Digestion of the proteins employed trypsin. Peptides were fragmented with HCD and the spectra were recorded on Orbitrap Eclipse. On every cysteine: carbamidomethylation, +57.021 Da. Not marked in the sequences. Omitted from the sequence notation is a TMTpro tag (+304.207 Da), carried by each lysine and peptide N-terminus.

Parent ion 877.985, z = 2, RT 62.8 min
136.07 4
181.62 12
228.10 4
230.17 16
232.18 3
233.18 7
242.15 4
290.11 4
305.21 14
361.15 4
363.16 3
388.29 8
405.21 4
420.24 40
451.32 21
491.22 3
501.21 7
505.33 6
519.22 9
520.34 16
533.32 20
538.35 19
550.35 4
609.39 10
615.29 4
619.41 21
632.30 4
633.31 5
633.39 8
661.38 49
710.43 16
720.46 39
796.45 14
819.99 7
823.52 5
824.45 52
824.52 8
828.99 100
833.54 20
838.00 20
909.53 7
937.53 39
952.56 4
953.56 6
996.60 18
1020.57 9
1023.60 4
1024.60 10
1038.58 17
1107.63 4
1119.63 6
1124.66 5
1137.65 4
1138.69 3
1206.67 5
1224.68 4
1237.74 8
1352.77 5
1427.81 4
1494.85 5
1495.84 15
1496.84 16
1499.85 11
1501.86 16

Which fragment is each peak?
y1 +K: 451.32
b1 +D: 420.24
b2 +L: 533.32
b3 +Q: 661.38
b4 +Y: 824.45
b5 +I: 937.53
b6 +T: 1038.58
b7 +V: 1137.65
y2-H3PO4: 520.34
y3-H3PO4: 619.41
y4-H3PO4: 720.46
y5-H3PO4: 833.54
y6-H3PO4: 996.60
y7-H3PO4: 1124.66
y8-H3PO4: 1237.74
b6-H2O: 1020.57
b7-H2O: 1119.63
b8-H3PO4: 1206.67
a2: 505.33
a3: 633.39
a4: 796.45
a5: 909.53
precursor-H3PO4++: 828.99
internal-LQ: 242.15
internal-LQY: 405.21
imm(Y): 136.07
cleaved tag: 305.21

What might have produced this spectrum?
{"DLQYITVS(+79.97)K": "99%"}

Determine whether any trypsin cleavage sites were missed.
No.

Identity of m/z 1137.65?
Assignment for m/z 1137.65: b7, i.e. the first 7 residues (DLQYITV), charge 1+.

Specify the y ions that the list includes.
y1.